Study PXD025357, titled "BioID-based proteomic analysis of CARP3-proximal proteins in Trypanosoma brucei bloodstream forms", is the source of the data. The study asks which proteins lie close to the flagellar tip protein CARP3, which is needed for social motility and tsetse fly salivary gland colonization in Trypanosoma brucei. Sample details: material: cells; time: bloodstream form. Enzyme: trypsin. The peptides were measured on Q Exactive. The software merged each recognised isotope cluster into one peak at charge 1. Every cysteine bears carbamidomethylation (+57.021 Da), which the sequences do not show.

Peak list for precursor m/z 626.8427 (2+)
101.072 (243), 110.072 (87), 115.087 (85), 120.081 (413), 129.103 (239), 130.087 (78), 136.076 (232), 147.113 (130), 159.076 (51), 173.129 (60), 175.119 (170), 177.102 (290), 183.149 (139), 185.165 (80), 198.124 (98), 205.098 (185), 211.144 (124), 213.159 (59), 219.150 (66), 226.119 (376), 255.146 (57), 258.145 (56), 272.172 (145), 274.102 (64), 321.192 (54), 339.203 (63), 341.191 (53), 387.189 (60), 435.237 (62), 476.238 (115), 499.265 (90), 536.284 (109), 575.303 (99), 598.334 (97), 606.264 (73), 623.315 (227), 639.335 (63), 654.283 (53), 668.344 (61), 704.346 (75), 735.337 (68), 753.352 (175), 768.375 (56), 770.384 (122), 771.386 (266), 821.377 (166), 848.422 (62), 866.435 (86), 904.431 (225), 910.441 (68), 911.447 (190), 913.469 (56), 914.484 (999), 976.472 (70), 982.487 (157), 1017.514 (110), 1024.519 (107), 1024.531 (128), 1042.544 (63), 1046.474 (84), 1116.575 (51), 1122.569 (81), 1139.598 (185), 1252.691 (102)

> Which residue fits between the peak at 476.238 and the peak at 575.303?
The observed gap, 99.065, agrees with the residue mass of valine (V), 99.068.

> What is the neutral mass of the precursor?
1251.671 Da. Working: subtract the proton mass 1.00728 from the m/z, then multiply by 2.

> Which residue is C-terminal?
Lysine (K).

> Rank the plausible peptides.
#1 LPQPLEVAEEK - secure, 99%

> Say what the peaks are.
147.113 -> y1, 476.238 -> y4, 575.303 -> y5, 704.346 -> y6, 914.484 -> y8, 1042.544 -> y9, 1139.598 -> y10, 211.144 -> b2, 339.203 -> b3, 129.103 -> y1-H2O, 130.087 -> y1-NH3, 258.145 -> y2-H2O, 387.189 -> y3-H2O, 1024.531 -> y9-H2O, 1122.569 -> y10-NH3, 321.192 -> b3-H2O, 183.149 -> a2, 639.335 -> internal-PLEVAE, 101.072 -> Imm-Q